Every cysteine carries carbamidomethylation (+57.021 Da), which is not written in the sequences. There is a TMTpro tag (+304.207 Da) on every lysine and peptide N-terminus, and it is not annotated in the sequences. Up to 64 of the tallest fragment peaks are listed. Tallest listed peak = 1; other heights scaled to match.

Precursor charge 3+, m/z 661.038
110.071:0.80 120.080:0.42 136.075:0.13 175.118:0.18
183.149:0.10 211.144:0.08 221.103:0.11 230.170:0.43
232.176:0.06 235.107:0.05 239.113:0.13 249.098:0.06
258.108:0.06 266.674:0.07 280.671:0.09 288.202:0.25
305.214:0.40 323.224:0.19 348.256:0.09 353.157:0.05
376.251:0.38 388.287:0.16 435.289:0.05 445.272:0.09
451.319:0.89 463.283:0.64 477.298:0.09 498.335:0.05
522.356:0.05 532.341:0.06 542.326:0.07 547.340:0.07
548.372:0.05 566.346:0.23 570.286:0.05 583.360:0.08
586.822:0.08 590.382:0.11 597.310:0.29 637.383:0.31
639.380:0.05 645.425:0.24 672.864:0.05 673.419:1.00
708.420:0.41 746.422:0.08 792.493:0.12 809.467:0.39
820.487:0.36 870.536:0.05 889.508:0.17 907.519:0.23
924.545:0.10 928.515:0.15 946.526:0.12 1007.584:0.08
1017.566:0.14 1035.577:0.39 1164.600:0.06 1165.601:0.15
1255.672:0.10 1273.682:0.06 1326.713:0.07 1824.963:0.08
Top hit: ASPLFSQHTAADK [almost certain]
Modifications: only the fixed ones
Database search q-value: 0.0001
Source protein: Pre-rRNA-processing protein TSR1 homolog (Tsr1, Q5SWD9)
Residues: 624-636
Fragment annotation: 673.419 = b4, 451.319 = y1, 110.071 = immonium H, 463.283 = b2, 120.080 = immonium F, 708.420 = y4, 305.214 = intact tag, 809.467 = y5, 1035.577 = b7, 376.251 = b1, 820.487 = b5, 637.383 = y3, 645.425 = a4, 566.346 = y2, 907.519 = b6, 889.508 = b6-H2O, 928.515 = y6-H2O, 1017.566 = b7-H2O, 239.113 = int(HT), 792.493 = a5, 946.526 = y6, 221.103 = int(HT-H2O), 1255.672 = b9-H2O, 183.149 = int(PL-CO), 348.256 = a1, 445.272 = b2-H2O, 1007.584 = a7, 586.822 = b8 2+, 211.144 = int(PL), 542.326 = b3-H2O, 1326.713 = b10-H2O, 1273.682 = b9, 258.108 = int(AAD), 532.341 = a3, 353.157 = int(SQH), 235.107 = int(FS), 672.864 = b10 2+, 435.289 = a2

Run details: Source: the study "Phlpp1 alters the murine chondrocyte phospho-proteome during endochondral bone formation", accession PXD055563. Organism(s): Mus musculus. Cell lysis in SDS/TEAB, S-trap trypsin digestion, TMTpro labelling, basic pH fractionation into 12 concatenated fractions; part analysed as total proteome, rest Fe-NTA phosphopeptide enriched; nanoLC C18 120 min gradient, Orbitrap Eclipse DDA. Recorded for this sample: material: chondrocytes; extract: total protein (unenriched); fraction: 11. Peptides were produced with trypsin as the protease.